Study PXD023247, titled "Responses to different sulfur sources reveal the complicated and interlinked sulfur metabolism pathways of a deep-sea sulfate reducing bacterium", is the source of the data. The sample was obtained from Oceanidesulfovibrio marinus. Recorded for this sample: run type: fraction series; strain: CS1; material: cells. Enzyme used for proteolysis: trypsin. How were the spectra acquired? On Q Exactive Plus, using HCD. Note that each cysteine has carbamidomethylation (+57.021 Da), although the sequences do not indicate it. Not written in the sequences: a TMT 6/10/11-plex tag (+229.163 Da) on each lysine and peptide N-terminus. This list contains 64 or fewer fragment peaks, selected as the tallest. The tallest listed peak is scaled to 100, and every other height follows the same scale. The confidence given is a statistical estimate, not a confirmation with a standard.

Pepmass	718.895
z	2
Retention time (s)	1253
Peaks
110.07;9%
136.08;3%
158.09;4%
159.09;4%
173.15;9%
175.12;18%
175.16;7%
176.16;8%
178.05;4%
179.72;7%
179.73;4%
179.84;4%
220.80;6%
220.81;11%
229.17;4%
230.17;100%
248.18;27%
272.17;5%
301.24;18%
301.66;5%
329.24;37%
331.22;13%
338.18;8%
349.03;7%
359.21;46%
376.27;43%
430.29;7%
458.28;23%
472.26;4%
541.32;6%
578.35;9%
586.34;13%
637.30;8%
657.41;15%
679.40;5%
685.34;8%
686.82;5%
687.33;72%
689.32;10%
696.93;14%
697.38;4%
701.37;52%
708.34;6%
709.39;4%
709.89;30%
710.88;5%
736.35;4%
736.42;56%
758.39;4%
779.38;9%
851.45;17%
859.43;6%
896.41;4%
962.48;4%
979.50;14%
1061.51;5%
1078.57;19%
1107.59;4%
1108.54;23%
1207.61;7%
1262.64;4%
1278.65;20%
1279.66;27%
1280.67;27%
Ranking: {"EVQDGTW(+15.99)K": "fairly high"}
Modified residues: oxidation on W7; Molecular formula: C58[13C]8H103N13[15N]2O20; Calculated monoisotopic mass: 1435.7713 Da; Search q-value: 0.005; Protein: BMP family ABC transporter substrate-binding protein (DQK91_01575, A0A6P1ZQ49); Neutral mass: 1435.775 Da; Order not shown by the fragments: none
Assignments: 230.17 is cleaved tag, 736.42 is y(4), 701.37 is b(4), 359.21 is b(1), 376.27 is y(1), 709.89 is prec-H2O++, 458.28 is b(2), 1078.57 is y(7), 851.45 is y(5), 979.50 is y(6), 331.22 is a(1), 586.34 is b(3), 578.35 is y(2), 430.29 is a(2), 859.43 is b(6), 679.40 is y(3), 1061.51 is b(7), 758.39 is b(5), 159.09 is imm W, 962.48 is y(6)-NH3